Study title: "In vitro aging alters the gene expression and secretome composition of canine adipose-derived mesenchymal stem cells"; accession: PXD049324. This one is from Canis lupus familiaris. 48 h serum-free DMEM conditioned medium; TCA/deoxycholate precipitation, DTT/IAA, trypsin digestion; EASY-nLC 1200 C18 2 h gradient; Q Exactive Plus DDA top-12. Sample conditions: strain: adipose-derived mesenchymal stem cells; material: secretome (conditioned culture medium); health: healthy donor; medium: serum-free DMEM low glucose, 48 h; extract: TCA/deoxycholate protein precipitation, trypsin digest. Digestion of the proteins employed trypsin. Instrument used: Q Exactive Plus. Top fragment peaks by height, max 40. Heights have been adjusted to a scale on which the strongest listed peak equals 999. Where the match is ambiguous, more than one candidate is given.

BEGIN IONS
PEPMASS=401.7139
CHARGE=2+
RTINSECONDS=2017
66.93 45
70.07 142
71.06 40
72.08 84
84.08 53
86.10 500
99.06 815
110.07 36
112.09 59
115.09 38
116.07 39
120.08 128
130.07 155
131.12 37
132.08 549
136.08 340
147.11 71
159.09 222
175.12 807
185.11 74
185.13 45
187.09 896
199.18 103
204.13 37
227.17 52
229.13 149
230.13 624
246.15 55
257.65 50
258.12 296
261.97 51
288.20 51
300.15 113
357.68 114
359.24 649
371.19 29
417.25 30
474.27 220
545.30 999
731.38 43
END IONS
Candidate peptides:
1) AWADLAR (99%)
Modifications: none
Elemental formula: C36H55N11O10
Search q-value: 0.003
Protein: Podocan (PODN, A0A8C0MCL0)
Location: 548-554
Measured neutral mass: 801.413 Da
Residues whose order the peaks leave open: none
Assigned peaks: imm. L/I = 86.10, imm. R-NH3 = 112.09, imm. W = 159.09, y1 = 175.12, int. LA = 185.13, y2-NH3 = 229.13, a2 = 230.13, y2 = 246.15, b2 = 258.12, int. ADL = 300.15, y6-NH3²⁺ = 357.68, y3 = 359.24, int. ADLA = 371.19, y4 = 474.27, y5 = 545.30, y6 = 731.38